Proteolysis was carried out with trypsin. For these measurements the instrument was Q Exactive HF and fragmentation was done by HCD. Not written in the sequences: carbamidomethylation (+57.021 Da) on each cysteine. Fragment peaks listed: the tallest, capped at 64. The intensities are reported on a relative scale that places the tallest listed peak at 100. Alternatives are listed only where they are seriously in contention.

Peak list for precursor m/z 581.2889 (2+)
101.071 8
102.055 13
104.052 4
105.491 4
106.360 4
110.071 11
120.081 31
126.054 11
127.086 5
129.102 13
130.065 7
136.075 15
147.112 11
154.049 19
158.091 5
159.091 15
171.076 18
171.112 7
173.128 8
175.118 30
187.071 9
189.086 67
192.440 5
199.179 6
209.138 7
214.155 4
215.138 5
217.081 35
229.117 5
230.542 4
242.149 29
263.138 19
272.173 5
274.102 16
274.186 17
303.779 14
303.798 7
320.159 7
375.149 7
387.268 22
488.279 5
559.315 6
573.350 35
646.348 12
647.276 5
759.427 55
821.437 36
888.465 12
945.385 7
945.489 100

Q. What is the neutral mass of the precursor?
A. 1160.563 Da, calculated as (m/z − 1.00728) × 2.

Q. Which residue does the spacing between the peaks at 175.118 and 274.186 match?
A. Gap: 99.068 | Match: valine (V) | Residue mass: 99.068

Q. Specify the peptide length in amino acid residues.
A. The peptide has 9 residues.

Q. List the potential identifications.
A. SEGEWWLVR - 0.99

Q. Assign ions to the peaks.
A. {"945.489": "y7", "189.086": "a2", "759.427": "y5", "573.350": "y4", "217.081": "b2", "175.118": "y1", "387.268": "y3", "274.186": "y2", "274.102": "b3", "159.091": "imm. W", "102.055": "imm. E", "888.465": "y6", "187.071": "internal EG", "158.091": "y1-NH3"}

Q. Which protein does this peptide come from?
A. SH3 and PX domain-containing protein 2A-like (LOC116297206, A0A6P8I9B6, Actinia tenebrosa), residues 515 to 523.

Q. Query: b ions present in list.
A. b2 and b3.

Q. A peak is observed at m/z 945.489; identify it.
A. Assignment for m/z 945.489: y7, i.e. the last 7 residues (GEWWLVR), charge 1+.

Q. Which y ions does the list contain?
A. y1, y2, y3, y4, y5, y6 and y7.